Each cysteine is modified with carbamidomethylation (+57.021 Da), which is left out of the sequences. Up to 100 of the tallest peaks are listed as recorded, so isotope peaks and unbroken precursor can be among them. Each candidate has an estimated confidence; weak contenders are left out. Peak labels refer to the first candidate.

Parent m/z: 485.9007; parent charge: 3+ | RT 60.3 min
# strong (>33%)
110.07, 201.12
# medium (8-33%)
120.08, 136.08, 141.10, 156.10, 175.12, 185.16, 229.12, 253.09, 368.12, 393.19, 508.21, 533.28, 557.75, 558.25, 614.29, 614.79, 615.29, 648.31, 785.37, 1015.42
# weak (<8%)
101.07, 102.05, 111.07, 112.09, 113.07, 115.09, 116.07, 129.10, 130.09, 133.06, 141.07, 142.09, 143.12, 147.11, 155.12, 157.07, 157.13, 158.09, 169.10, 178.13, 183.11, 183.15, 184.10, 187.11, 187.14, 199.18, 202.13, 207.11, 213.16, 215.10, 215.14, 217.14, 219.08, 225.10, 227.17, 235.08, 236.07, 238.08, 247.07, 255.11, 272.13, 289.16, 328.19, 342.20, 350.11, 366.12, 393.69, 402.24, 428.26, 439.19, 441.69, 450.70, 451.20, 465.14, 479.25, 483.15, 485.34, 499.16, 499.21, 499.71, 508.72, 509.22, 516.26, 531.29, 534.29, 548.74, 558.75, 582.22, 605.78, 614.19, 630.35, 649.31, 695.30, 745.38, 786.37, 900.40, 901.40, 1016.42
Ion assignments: immonium H at 110.07, immonium H isotope at 111.07, immonium R-NH3 at 112.09, y1-NH3 at 158.09, y1 at 175.12, int(LV-CO) at 185.16, int(VD-CO) at 187.11, int(IL-CO) at 199.18, a2 at 201.12, a2 isotope at 202.13, int(LV) at 213.16, int(VD) at 215.10, int(DM-CO) at 219.08, int(DH-CO) at 225.10, int(IL) at 227.17, b2 at 229.12, int(DM) at 247.07, int(DH) at 253.09, y2-NH3 at 272.13, y2 at 289.16, int(LVD) at 328.19, b3 at 342.20, int(DDH) at 368.12, y6++ at 393.19, y6++ isotope at 393.69, y3 at 402.24, y7-H2O++ at 441.69, y7++ at 450.70, y7++ isotope at 451.20, int(DDHD) at 483.15, int(DHDM) at 499.16, y8-H2O++ at 499.21, y8-H2O++ isotope at 499.71, y8++ at 508.21, y8++ isotope at 508.72, y8++ 2nd isotope at 509.22, y4-NH3 at 516.26, y4 at 533.28, y4 isotope at 534.29, y9-H2O++ at 548.74, y9++ at 557.75, y9++ isotope at 558.25, y9++ 2nd isotope at 558.75, y10-NH3++ at 605.78, y10++ at 614.29, y10++ isotope at 614.79, y10++ 2nd isotope at 615.29, y5 at 648.31, y5 isotope at 649.31, y6 at 785.37, y6 isotope at 786.37, y7 at 900.40, y7 isotope at 901.40, y8 at 1015.42, y8 isotope at 1016.42
Best hit: DILVDDHDMINR, 0.99
Molecular formula: C60H98N18O22S
Precursor error: -1.4 ppm
Share of listed intensity explained: 77%
Protein: Bm6380 (Bma-mrg-1.2, A0A0K0JMY2)
Residues: 185-196
Protein's organism: Brugia malayi
Residues the ladder does not order: D1-I2

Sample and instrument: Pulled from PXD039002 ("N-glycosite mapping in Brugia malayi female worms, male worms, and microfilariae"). Sample organism: Brugia malayi. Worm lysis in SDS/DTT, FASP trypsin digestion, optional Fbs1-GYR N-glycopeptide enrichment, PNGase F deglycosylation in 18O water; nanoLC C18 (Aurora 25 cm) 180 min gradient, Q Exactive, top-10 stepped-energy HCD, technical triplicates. Conditions of this sample: material: microfilariae; time: microfilariae; treatment: PNGase F deglycosylation in 18O water; extract: total tryptic peptides (no enrichment). The protease here was trypsin. Run on Q Exactive, fragmented with HCD.